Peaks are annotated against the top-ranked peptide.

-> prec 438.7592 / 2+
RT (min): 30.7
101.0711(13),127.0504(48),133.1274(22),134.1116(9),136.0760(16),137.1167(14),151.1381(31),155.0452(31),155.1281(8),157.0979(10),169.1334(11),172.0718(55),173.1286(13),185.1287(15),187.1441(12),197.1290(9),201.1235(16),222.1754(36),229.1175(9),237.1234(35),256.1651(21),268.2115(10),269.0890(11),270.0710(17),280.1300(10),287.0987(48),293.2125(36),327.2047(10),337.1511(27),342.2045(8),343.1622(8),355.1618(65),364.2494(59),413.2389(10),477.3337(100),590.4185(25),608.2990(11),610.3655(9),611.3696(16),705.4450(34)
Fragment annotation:
151.1381  y1 +K[+4.0251]
222.1754  y2 +A
293.2125  y3 +A
364.2494  y4 +A
477.3337  y5 +I
590.4185  y6 +I
705.4450  y7 +D
172.0718  b2 +GN
287.0987  b3 +D
133.1274  y1-H2O
134.1116  y1-NH3
155.0452  b2-NH3
269.0890  b3-H2O
270.0710  b3-NH3
185.1287  int(IA)
201.1235  int(DI-CO)
229.1175  int(DI)
256.1651  int(IAA)
327.2047  int(IAAA)
342.2045  int(DII)
343.1622  int(NDI)
413.2389  int(DIIA)
Suggested sequence: GNDIIAAAK[+4.0251]
Probability: 99%
Modifications: a SILAC label on K9
Elemental formula: C37H61[2H]4N11O13
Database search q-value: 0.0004
Protein: Vinculin (VCL, P18206)
Position in protein: 984-992
Taxon: Homo sapiens
Order not fixed by the main ion series: G1-N2

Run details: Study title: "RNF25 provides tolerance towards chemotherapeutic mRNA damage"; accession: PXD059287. The sample originates from Homo sapiens. The study asks how cells tolerate RNA damage caused by the chemotherapeutic nucleoside analogue azacytidine, and identifies RNF25 as a resistance factor and GCN1/GCN2 as mediators of the integrated stress response. Triple-SILAC-labelled HAP1 cells of different genotypes (control AAVS, RNF25, GCN1 or GCN2 knockout) were treated with cytidine or azacytidine for 4 hours. Labels were pooled, and ubiquitylome (diGly) and phosphoproteome enrichments were analysed. Experimental condition: strain: HAP1; material: cells; dose: 5 µM; time: 4 hours; extract: diGly (ubiquitin remnant) peptide enrichment. The digestion used trypsin. Data were collected with HCD fragmentation on Q Exactive Plus.